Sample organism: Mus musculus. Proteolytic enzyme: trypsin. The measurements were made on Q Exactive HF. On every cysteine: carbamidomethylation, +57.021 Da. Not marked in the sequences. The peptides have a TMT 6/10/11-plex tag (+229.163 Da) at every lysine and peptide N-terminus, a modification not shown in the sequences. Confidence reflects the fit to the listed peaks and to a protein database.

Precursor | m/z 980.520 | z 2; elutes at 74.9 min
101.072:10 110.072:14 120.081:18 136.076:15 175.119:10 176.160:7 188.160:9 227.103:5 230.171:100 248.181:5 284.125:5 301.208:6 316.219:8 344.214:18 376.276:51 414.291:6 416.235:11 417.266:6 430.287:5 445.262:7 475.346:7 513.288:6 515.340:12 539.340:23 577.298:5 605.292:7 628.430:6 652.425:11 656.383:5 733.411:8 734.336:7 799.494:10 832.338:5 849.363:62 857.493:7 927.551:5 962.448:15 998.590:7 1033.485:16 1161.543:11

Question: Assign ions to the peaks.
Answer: [(101.072, "immonium Q"), (120.081, "immonium F"), (136.076, "immonium Y"), (230.171, "cleaved tag"), (316.219, "a1+"), (344.214, "b1+"), (376.276, "y1+"), (417.266, "a2+"), (445.262, "b2+"), (539.340, "y2+"), (577.298, "a3+"), (605.292, "b3+"), (652.425, "y3+"), (734.336, "b4+"), (799.494, "y4+"), (832.338, "b5-NH3+"), (849.363, "b5+"), (927.551, "y5+"), (962.448, "b6+"), (998.590, "y6+"), (1033.485, "b7+"), (1161.543, "b8+")]

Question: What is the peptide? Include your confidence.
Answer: NTCEDIAQFLYK
Chance of being right: 0.99
Other possibilities: none in contention